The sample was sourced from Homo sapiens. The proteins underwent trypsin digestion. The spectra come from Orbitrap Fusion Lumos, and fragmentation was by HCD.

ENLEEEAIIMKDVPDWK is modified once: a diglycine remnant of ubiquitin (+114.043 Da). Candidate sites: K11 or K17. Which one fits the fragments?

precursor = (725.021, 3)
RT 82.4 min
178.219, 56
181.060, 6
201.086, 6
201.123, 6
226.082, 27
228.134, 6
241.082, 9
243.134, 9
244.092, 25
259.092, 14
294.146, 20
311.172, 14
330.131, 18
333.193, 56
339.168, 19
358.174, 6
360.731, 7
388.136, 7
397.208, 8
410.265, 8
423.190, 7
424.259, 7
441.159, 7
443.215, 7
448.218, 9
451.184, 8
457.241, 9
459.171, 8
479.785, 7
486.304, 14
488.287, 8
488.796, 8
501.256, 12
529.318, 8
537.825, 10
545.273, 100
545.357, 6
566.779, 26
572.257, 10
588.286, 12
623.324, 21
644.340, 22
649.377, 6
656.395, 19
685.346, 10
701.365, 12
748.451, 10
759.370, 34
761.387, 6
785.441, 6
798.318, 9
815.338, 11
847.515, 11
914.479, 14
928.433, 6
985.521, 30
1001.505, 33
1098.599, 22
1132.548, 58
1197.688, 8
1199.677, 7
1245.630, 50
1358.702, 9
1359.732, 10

The modification lies on K11, hence ENLEEEAIIMK[GG]DVPDWK. The site that agrees with y2 at 333.193, y4 at 545.273 and y6 at 759.370 is K11 and not K17.

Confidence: confident
Peak labels: 201.086 = internal-EA, 226.082 = b2-H2O, 228.134 = internal-NL, 241.082 = internal-EE-H2O, 243.134 = internal-LE, 244.092 = b2, 259.092 = internal-EE, 330.131 = internal-EEA, 333.193 = y2, 339.168 = b3-H2O, 358.174 = internal-K[GG]D, 388.136 = internal-EEE, 443.215 = internal-EEAI, 448.218 = y3, 457.241 = internal-K[GG]DV, 459.171 = internal-EEEA, 501.256 = y7^2, 545.273 = y4, 566.779 = y8^2, 623.324 = y9^2, 644.340 = y5, 759.370 = y6, 798.318 = b7-NH3, 815.338 = b7, 928.433 = b8, 1001.505 = y7, 1132.548 = y8, 1245.630 = y9, 1358.702 = y10